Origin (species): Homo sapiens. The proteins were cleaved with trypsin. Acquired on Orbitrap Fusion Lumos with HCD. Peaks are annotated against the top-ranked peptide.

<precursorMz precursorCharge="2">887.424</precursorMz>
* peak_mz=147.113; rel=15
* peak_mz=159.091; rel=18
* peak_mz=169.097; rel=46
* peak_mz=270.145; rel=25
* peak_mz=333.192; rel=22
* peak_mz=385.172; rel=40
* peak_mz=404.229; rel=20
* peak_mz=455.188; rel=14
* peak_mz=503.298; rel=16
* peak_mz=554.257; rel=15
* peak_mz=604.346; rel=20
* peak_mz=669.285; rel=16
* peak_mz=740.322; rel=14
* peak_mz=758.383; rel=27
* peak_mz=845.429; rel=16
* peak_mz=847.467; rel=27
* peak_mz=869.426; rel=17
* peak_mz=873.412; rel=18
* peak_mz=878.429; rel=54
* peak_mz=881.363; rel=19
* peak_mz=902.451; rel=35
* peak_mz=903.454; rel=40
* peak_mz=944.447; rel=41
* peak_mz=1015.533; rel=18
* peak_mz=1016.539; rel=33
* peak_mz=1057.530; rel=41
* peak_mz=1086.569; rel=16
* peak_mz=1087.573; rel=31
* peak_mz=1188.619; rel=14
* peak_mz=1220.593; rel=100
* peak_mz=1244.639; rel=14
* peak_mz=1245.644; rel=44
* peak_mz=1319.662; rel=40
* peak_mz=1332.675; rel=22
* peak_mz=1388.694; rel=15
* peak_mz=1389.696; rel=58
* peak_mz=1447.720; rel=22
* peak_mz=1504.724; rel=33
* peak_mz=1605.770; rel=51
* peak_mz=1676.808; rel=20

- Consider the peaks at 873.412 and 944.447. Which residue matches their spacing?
  The residue mass of alanine (A) is 71.037, which matches the gap of 71.035.

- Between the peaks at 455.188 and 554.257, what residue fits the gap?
  A gap of 99.069 fits valine (V), residue mass 99.068.

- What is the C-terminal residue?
  Residue: arginine (R).

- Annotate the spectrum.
  y6 = 758.383 | y7 +D = 873.412 | y8 +A = 944.447 | y9 +L = 1057.530 | y10 +Y = 1220.593 | y11 +V = 1319.662 | y12 +Q = 1447.720 | b4 = 455.188 | b5 +V = 554.257

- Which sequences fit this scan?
  NPDQVYLADYGLSYR
Est. probability: 99%

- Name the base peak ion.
  m/z 1220.593: y10, the last 10 residues (YLADYGLSYR), charge 1+.